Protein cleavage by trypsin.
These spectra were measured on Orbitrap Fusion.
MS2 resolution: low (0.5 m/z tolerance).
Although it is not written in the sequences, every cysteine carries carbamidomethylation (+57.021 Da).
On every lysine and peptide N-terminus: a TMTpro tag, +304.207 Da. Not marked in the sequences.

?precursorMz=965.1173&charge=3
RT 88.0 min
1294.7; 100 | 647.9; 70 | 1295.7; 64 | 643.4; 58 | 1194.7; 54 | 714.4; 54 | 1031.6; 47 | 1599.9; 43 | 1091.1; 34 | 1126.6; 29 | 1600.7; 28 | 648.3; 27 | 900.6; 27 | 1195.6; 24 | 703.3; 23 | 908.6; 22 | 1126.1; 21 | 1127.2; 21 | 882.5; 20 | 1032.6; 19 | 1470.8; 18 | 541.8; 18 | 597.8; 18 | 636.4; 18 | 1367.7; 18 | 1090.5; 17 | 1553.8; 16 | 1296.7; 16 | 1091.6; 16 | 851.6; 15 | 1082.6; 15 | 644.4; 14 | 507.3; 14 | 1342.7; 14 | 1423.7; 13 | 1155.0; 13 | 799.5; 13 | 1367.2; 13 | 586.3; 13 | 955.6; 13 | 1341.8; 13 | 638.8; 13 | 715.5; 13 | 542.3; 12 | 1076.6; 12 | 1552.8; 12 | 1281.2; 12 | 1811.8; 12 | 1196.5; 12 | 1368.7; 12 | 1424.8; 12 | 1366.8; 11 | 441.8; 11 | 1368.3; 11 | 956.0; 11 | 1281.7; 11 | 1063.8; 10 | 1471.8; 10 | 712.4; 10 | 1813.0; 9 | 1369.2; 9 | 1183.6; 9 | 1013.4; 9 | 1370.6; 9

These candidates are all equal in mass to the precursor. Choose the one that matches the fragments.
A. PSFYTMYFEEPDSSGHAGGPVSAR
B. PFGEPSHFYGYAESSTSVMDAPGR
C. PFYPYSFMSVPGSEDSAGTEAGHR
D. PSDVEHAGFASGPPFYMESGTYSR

Choose A, PSFYTMYFEEPDSSGHAGGPVSAR.

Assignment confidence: confident, 99%
Peak assignments:
541.8,y(12)^2
586.3,y(6)
636.4,b(3)
638.8,y(14)-H2O^2
643.4,y(7)
644.4,y(7) isotope
647.9,y(14)^2
712.4,y(15)^2
714.4,y(8)
715.5,y(8) isotope
799.5,b(4)
851.6,y(9)
882.5,b(5)-H2O
900.6,b(5)
908.6,y(10)
1031.6,b(6)
1032.6,b(6) isotope
1082.6,y(12)
1090.5,b(16)^2
1126.1,b(17)^2
1194.7,b(7)
1195.6,b(7) isotope
1281.2,b(21)^2
1294.7,y(14)
1295.7,y(14) isotope
1341.8,b(8)
1423.7,y(15)
1424.8,y(15) isotope
1470.8,b(9)
1471.8,b(9) isotope
1552.8,y(16)
1599.9,b(10)
1600.7,b(10) isotope
1811.8,b(12)
1813.0,b(12) isotope